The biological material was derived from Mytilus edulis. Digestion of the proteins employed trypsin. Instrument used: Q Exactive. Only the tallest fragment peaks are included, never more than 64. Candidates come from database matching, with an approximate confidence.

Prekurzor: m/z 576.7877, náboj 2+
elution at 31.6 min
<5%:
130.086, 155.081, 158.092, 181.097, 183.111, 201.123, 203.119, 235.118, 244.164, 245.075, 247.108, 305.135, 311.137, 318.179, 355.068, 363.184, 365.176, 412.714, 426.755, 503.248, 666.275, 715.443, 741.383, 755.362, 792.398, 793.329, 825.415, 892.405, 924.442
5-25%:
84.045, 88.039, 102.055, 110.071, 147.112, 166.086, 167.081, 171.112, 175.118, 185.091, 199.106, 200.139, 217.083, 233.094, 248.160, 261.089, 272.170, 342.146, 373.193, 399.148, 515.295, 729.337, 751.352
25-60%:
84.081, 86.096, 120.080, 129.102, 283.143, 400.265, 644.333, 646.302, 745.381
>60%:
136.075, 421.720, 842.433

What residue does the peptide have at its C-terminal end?
That is arginine (R).

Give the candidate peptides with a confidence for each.
FYPTEDKPR
Match confidence: 99%

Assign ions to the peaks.
y1	175.12
y2	272.17
y3	400.27
y4	515.30
y5	644.33
y6	745.38
y6 2+	373.19
y7	842.43
y7 2+	421.72
y8 2+	503.25
b2	311.14
y1-NH3	158.09
y7-NH3	825.42
y7-H2O 2+	412.71
a2	283.14
int. PT-CO	171.11
int. PT-H2O	181.10
int. PT	199.11
int. ED-CO	217.08
int. ED	245.08
E-H2O immonium	84.05
K-NH3 immonium	84.08
D immonium	88.04
E immonium	102.06
F immonium	120.08
Y immonium	136.08

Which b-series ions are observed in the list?
b2.

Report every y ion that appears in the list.
y1, y2, y3, y4, y5, y6, y7 and y8.

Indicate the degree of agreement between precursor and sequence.
Since the calculated m/z is 576.7878, the error works out to -0.2 ppm.